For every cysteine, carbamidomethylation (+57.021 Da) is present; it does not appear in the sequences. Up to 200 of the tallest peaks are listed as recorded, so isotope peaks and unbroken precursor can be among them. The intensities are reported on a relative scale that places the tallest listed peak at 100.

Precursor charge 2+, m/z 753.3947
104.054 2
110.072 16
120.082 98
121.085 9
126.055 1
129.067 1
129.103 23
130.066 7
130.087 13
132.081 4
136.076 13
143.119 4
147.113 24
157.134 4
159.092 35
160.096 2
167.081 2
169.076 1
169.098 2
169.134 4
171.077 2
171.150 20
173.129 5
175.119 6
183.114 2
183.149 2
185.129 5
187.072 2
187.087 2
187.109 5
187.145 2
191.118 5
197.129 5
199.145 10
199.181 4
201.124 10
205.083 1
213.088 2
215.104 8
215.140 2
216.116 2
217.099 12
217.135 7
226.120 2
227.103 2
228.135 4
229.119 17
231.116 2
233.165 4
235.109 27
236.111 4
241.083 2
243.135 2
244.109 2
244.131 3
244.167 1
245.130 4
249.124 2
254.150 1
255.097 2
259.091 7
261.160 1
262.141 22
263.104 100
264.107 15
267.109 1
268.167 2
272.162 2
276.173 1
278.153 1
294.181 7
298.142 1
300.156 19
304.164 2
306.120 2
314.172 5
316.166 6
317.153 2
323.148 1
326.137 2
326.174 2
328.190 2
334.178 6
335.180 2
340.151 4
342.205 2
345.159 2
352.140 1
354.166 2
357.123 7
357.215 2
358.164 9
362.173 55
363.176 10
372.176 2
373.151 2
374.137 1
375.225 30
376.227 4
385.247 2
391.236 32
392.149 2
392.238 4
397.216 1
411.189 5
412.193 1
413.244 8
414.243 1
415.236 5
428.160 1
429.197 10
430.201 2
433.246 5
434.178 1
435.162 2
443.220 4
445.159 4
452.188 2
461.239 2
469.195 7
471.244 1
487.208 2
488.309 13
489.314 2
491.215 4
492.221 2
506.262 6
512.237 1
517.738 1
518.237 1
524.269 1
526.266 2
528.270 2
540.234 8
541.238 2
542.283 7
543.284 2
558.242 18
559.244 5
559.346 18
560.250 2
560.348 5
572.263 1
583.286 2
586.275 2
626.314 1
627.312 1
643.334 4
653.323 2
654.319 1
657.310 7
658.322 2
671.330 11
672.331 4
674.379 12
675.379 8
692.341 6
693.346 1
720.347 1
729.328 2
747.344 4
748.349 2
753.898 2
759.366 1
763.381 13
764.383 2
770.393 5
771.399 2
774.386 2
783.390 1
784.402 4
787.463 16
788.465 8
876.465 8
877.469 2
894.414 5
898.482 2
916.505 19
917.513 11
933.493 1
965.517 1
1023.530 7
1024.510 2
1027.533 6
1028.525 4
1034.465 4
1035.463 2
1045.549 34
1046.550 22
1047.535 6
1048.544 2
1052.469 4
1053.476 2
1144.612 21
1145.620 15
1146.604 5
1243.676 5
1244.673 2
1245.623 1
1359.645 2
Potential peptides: {"FDVVEEIDAIIDK": "confident"}
Modified residues: none | Formula: C68H108N14O24 | Calculated monoisotopic mass: 1504.7661 Da | Mass error: +5.8 ppm | Bond coverage: 11 of 12
Annotation: 147.11 y1, 262.14 y2, 375.23 y3, 488.31 y4, 559.35 y5, 674.38 y6, 787.46 y7, 916.51 y8, 1045.55 y9, 1144.61 y10, 1243.68 y11, 263.10 b2, 362.17 b3, 461.24 b4, 129.10 y1-H2O, 130.09 y1-NH3, 244.13 y2-H2O, 357.22 y3-H2O, 1027.53 y9-H2O, 235.11 a2, 334.18 a3, 433.25 a4, 157.13 internal AI-CO, 171.15 internal VV-CO, 185.13 internal AI, 187.07 internal DA, 187.11 internal DV-CO, 199.15 internal VV, 201.12 internal VE-CO, 215.10 internal DV, 215.14 internal EI-CO, 229.12 internal VE, 241.08 internal EE-H2O, 243.14 internal EI, 259.09 internal EE, 300.16 internal IDA, 314.17 internal DVV, 328.19 internal VVE, 340.15 internal VEE-H2O, 342.21 internal IID, 354.17 internal EEI-H2O, 358.16 internal VEE, 372.18 internal EEI, 413.24 internal IDAI, 429.20 internal EIDA, 471.24 internal VEEI, 487.21 internal EEID, 120.08 immonium F, 121.09 immonium F 13C, 236.11 a2 13C, 264.11 b2 13C, 335.18 a3 13C, 363.18 b3 13C, 376.23 y3 13C, 430.20 internal EIDA 13C, 489.31 y4 13C, 560.35 y5 13C, 675.38 y6 13C, 788.47 y7 13C, 917.51 y8 13C, 1046.55 y9 13C, 1145.62 y10 13C, 1244.67 y11 13C

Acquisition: In terms of species, the sample is from Homo sapiens. Conditions of this sample: material: colon mucosa biopsy (sigmoid); clinical group: ulcerative colitis (non-inflamed tissue); method: nanoLC C18, Q Exactive Plus, positive DDA, label-free. How were the ions fragmented? By HCD.